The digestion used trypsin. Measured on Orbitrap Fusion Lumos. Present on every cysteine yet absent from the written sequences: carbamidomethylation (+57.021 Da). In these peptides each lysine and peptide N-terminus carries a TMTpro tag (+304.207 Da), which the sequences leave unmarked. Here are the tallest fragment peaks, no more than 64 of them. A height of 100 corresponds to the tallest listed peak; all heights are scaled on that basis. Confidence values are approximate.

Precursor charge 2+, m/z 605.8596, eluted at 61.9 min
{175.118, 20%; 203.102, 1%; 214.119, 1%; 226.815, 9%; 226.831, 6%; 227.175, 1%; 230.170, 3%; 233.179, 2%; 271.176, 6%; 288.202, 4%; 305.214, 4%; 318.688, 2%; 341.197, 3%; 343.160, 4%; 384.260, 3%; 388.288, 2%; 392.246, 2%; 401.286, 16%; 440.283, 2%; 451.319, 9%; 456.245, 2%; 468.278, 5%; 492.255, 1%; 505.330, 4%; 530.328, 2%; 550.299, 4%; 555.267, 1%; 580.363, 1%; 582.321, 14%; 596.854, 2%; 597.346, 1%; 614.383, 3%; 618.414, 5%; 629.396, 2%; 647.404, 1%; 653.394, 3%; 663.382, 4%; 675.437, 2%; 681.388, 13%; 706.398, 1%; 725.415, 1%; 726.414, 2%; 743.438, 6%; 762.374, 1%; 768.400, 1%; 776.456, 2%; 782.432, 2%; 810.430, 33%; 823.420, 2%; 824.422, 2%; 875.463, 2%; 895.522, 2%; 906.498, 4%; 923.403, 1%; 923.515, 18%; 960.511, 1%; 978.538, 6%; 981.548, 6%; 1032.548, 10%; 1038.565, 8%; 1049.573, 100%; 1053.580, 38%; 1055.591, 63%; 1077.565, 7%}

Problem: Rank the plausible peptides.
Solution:
1. YNVELIR 99%

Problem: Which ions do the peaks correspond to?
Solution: 175.12 y1, 288.20 y2, 401.29 y3, 530.33 y4, 629.40 y5, 743.44 y6, 468.28 b1, 582.32 b2, 681.39 b3, 810.43 b4, 923.52 b5, 271.18 y2-NH3, 384.26 y3-NH3, 726.41 y6-NH3, 663.38 b3-H2O, 440.28 a1, 653.39 a3, 782.43 a4, 895.52 a5, 596.85 prec-H2O 2+, 597.35 prec-NH3 2+, 343.16 int NVE, 456.25 int NVEL, 305.21 tag ion

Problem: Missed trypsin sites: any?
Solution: The peptide contains none.

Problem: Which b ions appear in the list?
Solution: b1, b2, b3, b4 and b5.

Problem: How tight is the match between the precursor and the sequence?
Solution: Using the theoretical m/z of 605.8594, one obtains an error of +0.4 ppm.

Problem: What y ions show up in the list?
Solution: y1, y2, y3, y4, y5 and y6.